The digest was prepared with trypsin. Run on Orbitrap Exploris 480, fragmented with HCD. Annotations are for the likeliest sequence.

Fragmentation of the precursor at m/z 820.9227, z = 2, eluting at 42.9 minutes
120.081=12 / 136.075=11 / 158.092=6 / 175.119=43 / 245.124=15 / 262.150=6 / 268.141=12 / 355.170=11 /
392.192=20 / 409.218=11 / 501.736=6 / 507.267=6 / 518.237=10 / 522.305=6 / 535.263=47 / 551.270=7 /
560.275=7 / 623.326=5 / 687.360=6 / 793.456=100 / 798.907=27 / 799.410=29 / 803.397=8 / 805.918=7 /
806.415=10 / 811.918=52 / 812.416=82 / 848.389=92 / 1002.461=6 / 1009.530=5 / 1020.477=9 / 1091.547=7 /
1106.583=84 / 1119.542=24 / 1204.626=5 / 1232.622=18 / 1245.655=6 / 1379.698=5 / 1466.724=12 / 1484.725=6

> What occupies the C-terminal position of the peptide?
Arginine, written R.

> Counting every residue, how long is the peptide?
Length: 14 residues.

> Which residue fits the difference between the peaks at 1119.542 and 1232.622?
With a residue mass of 113.084, leucine or isoleucine (L/I) matches the gap of 113.080.

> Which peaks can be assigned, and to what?
m/z 175.12: y1
m/z 262.15: y2
m/z 409.22: y3
m/z 522.31: y4
m/z 793.46: y7
m/z 1009.53: y9
m/z 1106.58: y10
m/z 535.26: b4
m/z 848.39: b7
m/z 1020.48: b9
m/z 1119.54: b10
m/z 560.28: b10²⁺
m/z 1232.62: b11
m/z 1379.70: b12
m/z 1466.72: b13
m/z 158.09: y1-NH3
m/z 245.12: y2-NH3
m/z 392.19: y3-NH3
m/z 1245.66: y11-NH3
m/z 623.33: y11-NH3²⁺
m/z 687.36: y12-NH3²⁺
m/z 518.24: b4-NH3
m/z 1002.46: b9-H2O
m/z 501.74: b9-H2O²⁺
m/z 551.27: b10-H2O²⁺
m/z 507.27: a4
m/z 1091.55: a10
m/z 1204.63: a11
m/z 811.92: parent-H2O²⁺
m/z 812.42: parent-NH3²⁺
m/z 120.08: immonium F
m/z 136.08: immonium Y

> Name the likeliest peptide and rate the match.
YSQRPTDATVIFSR, very strong, 99%

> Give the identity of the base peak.
m/z 793.456 corresponds to y7, i.e. the last 7 residues (ATVIFSR), charge 1+.

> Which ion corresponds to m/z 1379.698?
m/z: 1379.698 | Ion: b12 | Description: the first 12 residues (YSQRPTDATVIF), charge 1+